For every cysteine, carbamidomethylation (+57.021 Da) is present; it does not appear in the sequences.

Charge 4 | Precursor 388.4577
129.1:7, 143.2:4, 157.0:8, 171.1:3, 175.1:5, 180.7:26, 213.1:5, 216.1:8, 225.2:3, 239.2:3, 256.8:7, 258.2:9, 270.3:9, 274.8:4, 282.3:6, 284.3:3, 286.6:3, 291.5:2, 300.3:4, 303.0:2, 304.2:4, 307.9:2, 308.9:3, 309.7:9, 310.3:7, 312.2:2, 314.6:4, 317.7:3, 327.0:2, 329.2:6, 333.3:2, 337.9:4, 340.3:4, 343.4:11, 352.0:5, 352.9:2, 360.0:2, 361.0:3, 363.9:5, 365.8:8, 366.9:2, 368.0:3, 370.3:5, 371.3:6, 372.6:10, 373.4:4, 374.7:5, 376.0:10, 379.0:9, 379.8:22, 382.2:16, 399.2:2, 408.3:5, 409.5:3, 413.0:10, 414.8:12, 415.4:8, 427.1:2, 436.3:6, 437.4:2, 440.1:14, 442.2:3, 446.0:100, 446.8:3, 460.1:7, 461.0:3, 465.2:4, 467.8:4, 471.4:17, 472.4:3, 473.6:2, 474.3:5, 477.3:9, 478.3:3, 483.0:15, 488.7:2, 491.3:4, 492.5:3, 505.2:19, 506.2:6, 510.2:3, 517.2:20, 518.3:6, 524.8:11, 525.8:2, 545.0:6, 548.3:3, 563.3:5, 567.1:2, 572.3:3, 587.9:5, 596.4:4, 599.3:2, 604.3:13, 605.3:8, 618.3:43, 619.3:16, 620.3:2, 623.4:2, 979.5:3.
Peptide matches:
  SQVDHIIWPDGKR 0.99
Elemental formula: C69H107N21O20; Calculated mass: 1549.8001 Da; Error: +1.0 ppm; Explained intensity: 25%; Cleavages seen: 6 of 12; Observed mass: 1549.802 Da; Residues the ladder does not order: S1-Q2, V3-H5, P9-D10, G11-K12
Fragment matches: 446.0: y11³⁺, 180.7: y3²⁺, 379.8: y6²⁺, 413.0: y10³⁺ or b4-NH3, 157.0: y1-H2O, 216.1: b2, 175.1: y1, 572.3: y5, 979.5: b8, 567.1: b5

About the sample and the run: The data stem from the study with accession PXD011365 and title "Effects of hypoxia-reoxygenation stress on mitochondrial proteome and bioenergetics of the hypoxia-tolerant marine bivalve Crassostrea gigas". The sample was taken from Magallana gigas. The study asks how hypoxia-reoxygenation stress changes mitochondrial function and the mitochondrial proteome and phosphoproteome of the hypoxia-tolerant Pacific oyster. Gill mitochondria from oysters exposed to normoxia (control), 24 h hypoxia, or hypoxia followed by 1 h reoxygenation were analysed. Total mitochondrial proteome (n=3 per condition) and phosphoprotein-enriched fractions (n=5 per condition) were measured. The sample: material: gill mitochondria; extract: phosphoprotein-enriched mitochondrial proteins. For digestion, trypsin was used. Low-resolution MS/MS; allow 0.5 m/z on fragment masses.